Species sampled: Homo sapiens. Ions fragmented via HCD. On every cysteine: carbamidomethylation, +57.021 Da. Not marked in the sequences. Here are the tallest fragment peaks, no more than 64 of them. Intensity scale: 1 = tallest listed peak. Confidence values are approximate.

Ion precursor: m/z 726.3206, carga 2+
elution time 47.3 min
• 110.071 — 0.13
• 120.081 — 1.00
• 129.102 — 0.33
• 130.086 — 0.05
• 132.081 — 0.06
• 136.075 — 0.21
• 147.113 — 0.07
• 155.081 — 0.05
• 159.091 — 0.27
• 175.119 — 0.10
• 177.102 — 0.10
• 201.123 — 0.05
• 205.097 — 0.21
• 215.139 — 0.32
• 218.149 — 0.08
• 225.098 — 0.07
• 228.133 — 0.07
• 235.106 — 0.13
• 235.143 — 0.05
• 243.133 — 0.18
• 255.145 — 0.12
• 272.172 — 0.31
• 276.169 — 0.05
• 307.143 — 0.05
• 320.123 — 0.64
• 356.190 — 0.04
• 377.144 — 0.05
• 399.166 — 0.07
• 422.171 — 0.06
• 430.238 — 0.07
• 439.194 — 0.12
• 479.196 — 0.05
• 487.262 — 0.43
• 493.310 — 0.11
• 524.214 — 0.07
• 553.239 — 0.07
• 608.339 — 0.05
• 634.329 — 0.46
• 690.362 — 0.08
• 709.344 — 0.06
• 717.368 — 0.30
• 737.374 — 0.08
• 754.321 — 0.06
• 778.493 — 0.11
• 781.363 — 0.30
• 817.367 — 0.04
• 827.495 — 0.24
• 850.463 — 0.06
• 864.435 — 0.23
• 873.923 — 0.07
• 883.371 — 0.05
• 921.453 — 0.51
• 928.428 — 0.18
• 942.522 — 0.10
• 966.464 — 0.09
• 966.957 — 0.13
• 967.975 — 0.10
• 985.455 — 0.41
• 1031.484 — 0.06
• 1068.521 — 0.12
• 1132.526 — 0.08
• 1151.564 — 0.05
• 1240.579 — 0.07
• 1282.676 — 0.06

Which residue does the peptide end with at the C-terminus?
R = arginine.

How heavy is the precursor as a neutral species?
By the relation M = (m/z − 1.00728) × 2, M is 1450.627 Da.

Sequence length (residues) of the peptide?
Length: 13 residues.

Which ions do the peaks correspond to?
ion	m/z
y1	175.119
y2	272.172
y4	430.238
y5	487.262
y6	634.329
y7	781.363
y8	928.428
y9	985.455
y10	1132.526
b2	205.097
b3	320.123
b5	524.214
y2-17	255.145
y3-17	356.190
y7-64	717.368
y8-64	864.435
y9-64	921.453
y10-64	1068.521
y12-64	1240.579
b7-64	754.321
a2	177.102
internal-GDFG	377.144
F immonium	120.081

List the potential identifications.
{"FGDFGFM[Oxidation]FGGTPR": 0.99}